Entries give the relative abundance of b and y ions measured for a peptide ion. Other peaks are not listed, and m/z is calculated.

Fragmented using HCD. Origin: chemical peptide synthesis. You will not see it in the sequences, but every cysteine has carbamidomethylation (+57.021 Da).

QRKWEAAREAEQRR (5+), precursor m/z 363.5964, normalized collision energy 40
<pre>
mz[166.114]=213 (y2²⁺)
mz[175.119]=9999 (y1)
mz[230.143]=4467 (y3²⁺)
mz[285.167]=2766 (b2)
mz[294.664]=213 (y4²⁺)
mz[330.183]=1277 (y5²⁺)
mz[339.185]=425 (y8³⁺)
mz[362.864]=1489 (y9³⁺)
mz[394.704]=1383 (y6²⁺)
mz[405.878]=1064 (y10³⁺)
mz[413.262]=851 (b3)
mz[459.279]=213 (y3)
mz[513.783]=425 (b8²⁺)
mz[543.792]=213 (y9²⁺)
mz[547.285]=319 (b13³⁺)
mz[578.305]=213 (b9²⁺)
mz[728.384]=425 (b5)
mz[870.458]=106 (b7)
</pre>

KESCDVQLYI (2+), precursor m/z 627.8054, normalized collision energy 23
<pre>
mz[132.102]=1400 (y1)
mz[295.165]=6899 (y2)
mz[345.177]=100 (b3)
mz[360.155]=300 (b6²⁺)
mz[408.249]=600 (y3)
mz[424.184]=2099 (b7²⁺)
mz[480.726]=3701 (b8²⁺)
mz[536.308]=400 (y4)
mz[562.258]=1899 (b9²⁺)
mz[620.234]=300 (b5)
mz[719.303]=1100 (b6)
mz[847.361]=3899 (b7)
mz[960.445]=9999 (b8)
mz[1123.509]=1800 (b9)
</pre>

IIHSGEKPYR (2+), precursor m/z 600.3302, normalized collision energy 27
<pre>
mz[175.119]=300 (y1)
mz[227.175]=400 (b2)
mz[364.234]=1400 (b3)
mz[435.235]=400 (y3)
mz[451.266]=400 (b4)
mz[487.246]=9999 (y8²⁺)
mz[543.788]=2099 (y9²⁺)
mz[563.330]=400 (y4)
mz[637.330]=500 (b6)
mz[749.394]=1300 (y6)
mz[836.426]=2500 (y7)
mz[973.485]=1800 (y8)
</pre>

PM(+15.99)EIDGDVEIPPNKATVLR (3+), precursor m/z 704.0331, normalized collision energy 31
<pre>
mz[175.119]=900 (y1)
mz[245.095]=1000 (b2)
mz[374.138]=900 (b3)
mz[449.777]=1100 (y8²⁺)
mz[487.222]=900 (b4)
mz[488.319]=200 (y4)
mz[498.303]=9999 (y9²⁺)
mz[554.846]=600 (y10²⁺)
mz[559.356]=300 (y5)
mz[602.249]=700 (b5)
mz[668.901]=200 (y12²⁺)
mz[687.451]=300 (y6)
mz[754.925]=300 (y14²⁺)
mz[774.297]=1999 (b7)
mz[776.372]=100 (b14²⁺)
mz[801.494]=300 (y7)
mz[812.439]=800 (y15²⁺)
mz[868.981]=500 (y16²⁺)
mz[873.366]=700 (b8)
mz[898.547]=1899 (y8)
mz[933.502]=900 (y17²⁺)
mz[995.600]=6401 (y9)
mz[1002.408]=1700 (b9)
mz[1007.020]=200 (y18²⁺)
mz[1108.684]=300 (y10)
mz[1115.493]=400 (b10)
mz[1237.726]=300 (y11)
</pre>